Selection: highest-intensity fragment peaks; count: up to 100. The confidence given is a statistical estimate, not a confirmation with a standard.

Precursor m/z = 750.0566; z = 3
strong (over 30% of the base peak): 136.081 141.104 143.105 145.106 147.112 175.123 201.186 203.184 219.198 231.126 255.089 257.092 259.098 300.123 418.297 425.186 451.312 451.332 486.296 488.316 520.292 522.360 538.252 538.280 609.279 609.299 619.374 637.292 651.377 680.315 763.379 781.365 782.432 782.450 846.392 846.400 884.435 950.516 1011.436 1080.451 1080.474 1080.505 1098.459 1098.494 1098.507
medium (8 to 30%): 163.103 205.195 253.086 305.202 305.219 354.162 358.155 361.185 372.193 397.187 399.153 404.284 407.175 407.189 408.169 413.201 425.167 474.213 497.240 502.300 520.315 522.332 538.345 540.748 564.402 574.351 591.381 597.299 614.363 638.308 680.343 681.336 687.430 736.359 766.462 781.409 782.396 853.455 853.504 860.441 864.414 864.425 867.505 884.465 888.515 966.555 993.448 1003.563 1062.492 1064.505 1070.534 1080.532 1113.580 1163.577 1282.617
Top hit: (ac)-ASSHLAATTESLALAMEAK(itraq8)
Posterior probability: 99%
Alternative assignments: none in contention
Formula: C89[13C]7H162N25[15N]O33S | Calculated monoisotopic mass: 2247.1724 Da | Precursor error: -10.8 ppm | Precursor neutral mass: 2247.148 Da
Fragment matches:
m/z 451.31: y1+
m/z 522.36: y2+
m/z 782.43: y4+
m/z 966.56: y6+
m/z 425.19: b4+
m/z 538.25: b5+
m/z 609.30: b6+
m/z 680.34: b7+
m/z 1098.51: b11+
m/z 1282.62: b13+
m/z 407.18: b4-H2O+
m/z 763.38: b8-H2O+
m/z 864.43: b9-H2O+
m/z 993.45: b10-H2O+
m/z 497.24: b10-H2O++
m/z 1080.51: b11-H2O+
m/z 540.75: b11-H2O++
m/z 597.30: b12-H2O++

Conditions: Sample origin: Arachis hypogaea. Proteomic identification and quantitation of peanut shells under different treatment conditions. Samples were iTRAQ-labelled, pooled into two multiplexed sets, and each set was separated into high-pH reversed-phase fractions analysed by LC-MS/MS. Sample details: run type: fraction series; material: shell; extract: high-pH reversed-phase peptide fraction; itraq channels: mixed treatment conditions. The proteins had been digested by trypsin. The mass spectrometer was TripleTOF 5600.